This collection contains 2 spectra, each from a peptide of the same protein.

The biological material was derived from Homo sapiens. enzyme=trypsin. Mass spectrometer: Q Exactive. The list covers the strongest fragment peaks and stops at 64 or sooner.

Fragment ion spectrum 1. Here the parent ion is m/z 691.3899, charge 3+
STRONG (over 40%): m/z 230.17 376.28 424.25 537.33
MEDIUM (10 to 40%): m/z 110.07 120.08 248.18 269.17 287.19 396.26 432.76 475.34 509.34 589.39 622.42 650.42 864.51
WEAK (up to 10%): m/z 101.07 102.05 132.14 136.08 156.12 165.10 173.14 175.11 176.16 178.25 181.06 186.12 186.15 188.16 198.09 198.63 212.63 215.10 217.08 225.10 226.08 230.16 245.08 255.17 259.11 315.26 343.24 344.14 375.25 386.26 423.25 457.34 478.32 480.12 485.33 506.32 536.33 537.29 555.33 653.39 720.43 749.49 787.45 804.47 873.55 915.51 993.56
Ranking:
#1 [TMT6plex]-GHIIVDEFQNTNVK[TMT6plex]	99%
Peak annotations:
mz,ion
101.07,imm(Q)
110.07,imm(H)
120.08,imm(F)
212.63,b2++
215.10,internal-VD
217.08,internal-DE-CO
230.17,whole tag
245.08,internal-DE
269.17,b3++
287.19,b1
375.25,b5++
376.28,y1
396.26,a2
424.25,b2
432.76,b6++
457.34,y2-H2O
475.34,y2
509.34,a3
537.33,b3
589.39,y3
622.42,a4
650.42,b4
749.49,b5
787.45,y5-NH3
804.47,y5
864.51,b6
915.51,y6-NH3
993.56,b7

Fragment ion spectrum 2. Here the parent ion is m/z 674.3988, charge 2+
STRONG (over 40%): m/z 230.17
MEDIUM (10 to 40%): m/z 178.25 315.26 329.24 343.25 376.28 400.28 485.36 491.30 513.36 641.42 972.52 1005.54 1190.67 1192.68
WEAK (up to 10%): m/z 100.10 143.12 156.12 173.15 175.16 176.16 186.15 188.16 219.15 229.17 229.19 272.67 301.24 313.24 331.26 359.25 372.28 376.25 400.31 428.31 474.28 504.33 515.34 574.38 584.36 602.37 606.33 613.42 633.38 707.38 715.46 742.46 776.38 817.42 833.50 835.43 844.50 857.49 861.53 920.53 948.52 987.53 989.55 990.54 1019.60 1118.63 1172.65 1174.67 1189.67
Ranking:
#1 [TMT6plex]-LGIQTDDK[TMT6plex]	99%
Peak annotations:
mz,ion
230.17,whole tag
315.26,a1
343.25,b1
359.25,y1-NH3
372.28,a2
376.28,y1
400.28,b2
474.28,y2-NH3
485.36,a3
491.30,y2
513.36,b3
606.33,y3
613.42,a4
641.42,b4
707.38,y4
742.46,b5
817.42,y5-H2O
835.43,y5
857.49,b6
948.52,y6
972.52,b7
987.53,y7-H2O
1005.54,y7

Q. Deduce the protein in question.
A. Glutathione reductase, mitochondrial (GSR, P00390).

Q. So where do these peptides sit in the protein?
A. LGIQTDDK (347-354), GHIIVDEFQNTNVK (355-368).

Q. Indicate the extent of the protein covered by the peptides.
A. 22/522 residues (4%).